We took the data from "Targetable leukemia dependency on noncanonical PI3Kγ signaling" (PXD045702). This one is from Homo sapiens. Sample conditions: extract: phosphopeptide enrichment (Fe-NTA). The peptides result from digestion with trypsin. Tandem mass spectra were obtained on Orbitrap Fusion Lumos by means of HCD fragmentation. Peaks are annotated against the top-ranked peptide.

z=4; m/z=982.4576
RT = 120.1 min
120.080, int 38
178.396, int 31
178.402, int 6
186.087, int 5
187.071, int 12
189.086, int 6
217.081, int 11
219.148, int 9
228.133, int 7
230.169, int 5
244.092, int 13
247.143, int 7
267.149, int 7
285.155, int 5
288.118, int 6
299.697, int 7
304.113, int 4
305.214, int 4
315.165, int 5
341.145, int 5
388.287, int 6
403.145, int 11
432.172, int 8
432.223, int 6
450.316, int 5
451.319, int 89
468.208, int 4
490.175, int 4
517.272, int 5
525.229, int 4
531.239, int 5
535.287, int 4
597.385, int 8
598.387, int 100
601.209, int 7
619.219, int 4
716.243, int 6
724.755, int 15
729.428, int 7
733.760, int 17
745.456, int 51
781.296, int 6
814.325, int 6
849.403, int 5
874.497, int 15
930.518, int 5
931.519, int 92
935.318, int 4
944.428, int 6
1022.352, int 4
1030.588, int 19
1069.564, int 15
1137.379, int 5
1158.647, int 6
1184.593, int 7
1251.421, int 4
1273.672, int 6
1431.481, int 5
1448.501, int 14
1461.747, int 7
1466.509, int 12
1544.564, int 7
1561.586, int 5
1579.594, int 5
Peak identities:
* 451.319 = y1
* 598.387 = y2
* 299.697 = y2^2+
* 745.456 = y3
* 874.497 = y4
* 931.519 = y5
* 1030.588 = y6
* 1158.647 = y7
* 1273.672 = y8
* 1461.747 = y10
* 217.081 = b2
* 288.118 = b3
* 403.145 = b4
* 490.175 = b5
* 619.219 = b6
* 935.318 = b9
* 1022.352 = b10
* 1137.379 = b11
* 1251.421 = b12
* 1466.509 = b14
* 1579.594 = b15
* 601.209 = b6-H2O
* 1448.501 = b14-H2O
* 1561.586 = b15-H2O
* 189.086 = a2
* 186.087 = int QG
* 187.071 = int DA
* 219.148 = int FV-CO
* 228.133 = int VQ
* 244.092 = int DQ
* 247.143 = int FV
* 285.155 = int VQG
* 304.113 = int SES
* 432.172 = int STDQ
* 432.223 = int FVQG
* 120.080 = immonium F
* 305.214 = intact tag
Call: TDADSESDNSDNNTIFVQGLGEGVSTDQVGEFFK[+304.2071]
Confidence: firm
Elemental formula: C160[13C]7H253N41[15N]2O66
Calculated monoisotopic mass: 3925.7938 Da
Precursor error: +1.9 ppm
Bonds covered: 20 of 33
Protein match: TATA-binding protein-associated factor 2N (TAF15, Q92804)
Neutral mass: 3925.801 Da